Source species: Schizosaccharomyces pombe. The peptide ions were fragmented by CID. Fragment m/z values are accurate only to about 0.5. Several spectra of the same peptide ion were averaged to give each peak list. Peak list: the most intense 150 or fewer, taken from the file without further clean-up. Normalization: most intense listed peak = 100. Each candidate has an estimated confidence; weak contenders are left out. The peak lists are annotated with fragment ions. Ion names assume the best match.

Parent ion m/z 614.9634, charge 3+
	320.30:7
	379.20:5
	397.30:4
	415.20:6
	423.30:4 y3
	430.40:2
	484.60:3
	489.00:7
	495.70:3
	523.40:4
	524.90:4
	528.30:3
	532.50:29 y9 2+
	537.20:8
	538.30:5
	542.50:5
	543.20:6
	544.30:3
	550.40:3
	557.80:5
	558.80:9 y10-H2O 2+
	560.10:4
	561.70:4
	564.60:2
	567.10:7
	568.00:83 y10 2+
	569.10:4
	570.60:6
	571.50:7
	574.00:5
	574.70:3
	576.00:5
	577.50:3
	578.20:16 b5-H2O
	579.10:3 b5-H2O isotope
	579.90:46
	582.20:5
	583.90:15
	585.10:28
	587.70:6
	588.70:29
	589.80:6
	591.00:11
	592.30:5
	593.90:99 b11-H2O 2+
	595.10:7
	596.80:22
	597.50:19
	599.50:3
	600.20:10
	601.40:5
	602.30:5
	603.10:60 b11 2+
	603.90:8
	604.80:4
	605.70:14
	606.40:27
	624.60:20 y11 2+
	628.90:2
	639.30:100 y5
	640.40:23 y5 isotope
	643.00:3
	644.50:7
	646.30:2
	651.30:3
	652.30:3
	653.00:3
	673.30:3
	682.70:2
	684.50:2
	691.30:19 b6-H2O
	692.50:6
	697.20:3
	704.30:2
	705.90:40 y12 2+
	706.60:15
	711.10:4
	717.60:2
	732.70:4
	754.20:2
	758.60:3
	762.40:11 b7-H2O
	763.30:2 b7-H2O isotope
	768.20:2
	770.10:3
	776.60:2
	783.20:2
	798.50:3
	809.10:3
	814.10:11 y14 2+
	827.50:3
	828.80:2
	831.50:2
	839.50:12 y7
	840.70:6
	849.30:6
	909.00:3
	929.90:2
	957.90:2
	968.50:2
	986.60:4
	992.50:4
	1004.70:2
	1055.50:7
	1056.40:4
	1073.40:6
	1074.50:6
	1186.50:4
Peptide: ESSEYLASHSITDYLK
Posterior probability: 0.99
Calculated monoisotopic mass: 1841.8683 Da | Bond coverage: 8 of 15 | Source protein: Cullin-1 (cul1, O13790) | Position in protein: 240-255 | Taxon: Schizosaccharomyces pombe | Order not shown by the fragments: E1-S2, S3-E4, S8-H9, S10-I11, T12-D13, Y14-K16